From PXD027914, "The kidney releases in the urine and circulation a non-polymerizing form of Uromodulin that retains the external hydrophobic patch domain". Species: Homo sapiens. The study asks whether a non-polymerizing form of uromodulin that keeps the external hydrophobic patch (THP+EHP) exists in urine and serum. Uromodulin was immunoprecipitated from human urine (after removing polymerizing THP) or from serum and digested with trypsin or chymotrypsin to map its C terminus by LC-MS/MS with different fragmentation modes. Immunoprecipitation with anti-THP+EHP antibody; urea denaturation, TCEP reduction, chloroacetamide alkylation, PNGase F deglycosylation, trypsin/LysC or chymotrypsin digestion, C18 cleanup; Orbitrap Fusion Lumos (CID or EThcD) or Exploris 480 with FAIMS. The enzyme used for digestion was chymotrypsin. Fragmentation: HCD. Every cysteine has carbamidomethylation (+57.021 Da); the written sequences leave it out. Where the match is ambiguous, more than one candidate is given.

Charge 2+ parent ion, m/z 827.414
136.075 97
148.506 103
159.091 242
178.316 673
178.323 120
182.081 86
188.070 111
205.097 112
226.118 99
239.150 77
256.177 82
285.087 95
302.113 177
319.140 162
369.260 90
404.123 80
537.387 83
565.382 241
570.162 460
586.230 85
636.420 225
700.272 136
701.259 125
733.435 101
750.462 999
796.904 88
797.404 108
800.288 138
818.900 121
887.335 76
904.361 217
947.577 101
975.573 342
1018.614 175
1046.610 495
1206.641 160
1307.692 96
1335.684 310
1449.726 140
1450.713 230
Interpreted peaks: 205.097 [y_1+ +W] | 319.140 [y_2+ +N] | 904.361 [y_7+] | 256.177 [b_2+ +VR] | 369.260 [b_3+ +L] | 565.382 [b_5+ +PV] | 636.420 [b_6+ +A] | 750.462 [b_7+ +N] | 975.573 [b_9+ +PQ] | 1046.610 [b_10+ +A] | 1206.641 [b_11+ +C] | 1335.684 [b_12+ +E] | 1449.726 [b_13+ +N] | 302.113 [y_2-NH3+] | 887.335 [y_7-NH3+] | 239.150 [b_2-NH3+] | 733.435 [b_7-NH3+] | 537.387 [a_5+] | 947.577 [a_9+] | 1018.614 [a_10+] | 1307.692 [a_12+] | 818.900 [prec-NH3++] | 226.118 [internal PQ] | 404.123 [internal CEN] | 586.230 [internal PQACE] | 700.272 [internal PQACEN] | 159.091 [immonium W]
Peptide matches:
  VRLPVANPQACENW 99%
Molecular formula: C72H112N22O21S | Theoretical neutral mass: 1652.8093 Da | Bonds covered: 10 of 13 | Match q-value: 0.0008 | Protein match: Complement C1r subcomponent (C1R, P00736) | Position in protein: 610-623 | Protein's organism: Homo sapiens | Observed mass: 1652.813 Da